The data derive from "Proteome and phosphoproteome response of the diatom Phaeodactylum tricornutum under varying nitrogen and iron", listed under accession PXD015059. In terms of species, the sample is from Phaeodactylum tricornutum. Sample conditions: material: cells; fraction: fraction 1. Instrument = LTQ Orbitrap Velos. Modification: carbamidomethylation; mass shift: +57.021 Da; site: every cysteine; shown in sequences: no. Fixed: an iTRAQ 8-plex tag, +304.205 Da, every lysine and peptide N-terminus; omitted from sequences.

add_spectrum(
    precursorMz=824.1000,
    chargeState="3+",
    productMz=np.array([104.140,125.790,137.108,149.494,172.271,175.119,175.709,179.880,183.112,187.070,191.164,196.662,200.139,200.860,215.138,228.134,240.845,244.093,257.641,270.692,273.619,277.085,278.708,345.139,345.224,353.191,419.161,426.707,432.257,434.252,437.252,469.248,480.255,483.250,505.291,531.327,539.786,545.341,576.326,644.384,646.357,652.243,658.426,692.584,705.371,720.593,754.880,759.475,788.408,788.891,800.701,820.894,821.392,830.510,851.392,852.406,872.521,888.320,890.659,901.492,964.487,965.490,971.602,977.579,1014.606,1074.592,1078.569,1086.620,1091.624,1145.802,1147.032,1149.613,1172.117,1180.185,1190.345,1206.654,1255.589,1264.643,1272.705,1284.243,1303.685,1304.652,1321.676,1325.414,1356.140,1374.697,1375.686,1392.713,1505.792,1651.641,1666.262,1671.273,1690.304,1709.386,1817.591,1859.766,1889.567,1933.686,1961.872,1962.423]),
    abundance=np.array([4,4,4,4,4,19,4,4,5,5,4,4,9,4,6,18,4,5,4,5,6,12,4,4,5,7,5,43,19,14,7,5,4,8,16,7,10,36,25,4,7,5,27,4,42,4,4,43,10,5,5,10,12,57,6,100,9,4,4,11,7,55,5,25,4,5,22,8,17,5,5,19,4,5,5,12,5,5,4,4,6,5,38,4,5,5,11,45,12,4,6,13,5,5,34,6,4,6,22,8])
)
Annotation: 175.119 y1 +R, 345.224 y3 +AV, 432.257 y4 +S, 545.341 y5 +I, 658.426 y6 +I, 759.475 y7 +T, 830.510 y8 +A, 977.579 y9 +F, 1091.624 y10 +N, 1206.654 y11 +D, 1321.676 y12 +D, 1392.713 y13 +A, 1505.792 y14 +L, 434.252 b1 +E, 505.291 b2 +A, 576.326 b3 +A, 705.371 b4 +E, 852.406 b5 +M[+15.9949], 965.490 b6 +I, 1078.569 b7 +L, 1149.613 b8 +A, 1264.643 b9 +D, 1074.592 y10-NH3, 1304.652 y12-NH3, 1374.697 y13-H2O, 1375.686 y13-NH3, 788.408 b5-CH4SO, 901.492 b6-CH4SO, 187.070 internal-AD, 215.138 internal-TI, 277.085 internal-EM[+15.9949], 419.161 internal-AAEM[+15.9949]
Candidate: EAAEM[+15.9949]ILADDNFATIISAVR
ID confidence: 0.99
Mods: oxidation on M5; Elemental formula: C100[13C]7H176N27[15N]O36S; Calculated monoisotopic mass: 2469.2728 Da; Error: +2.2 ppm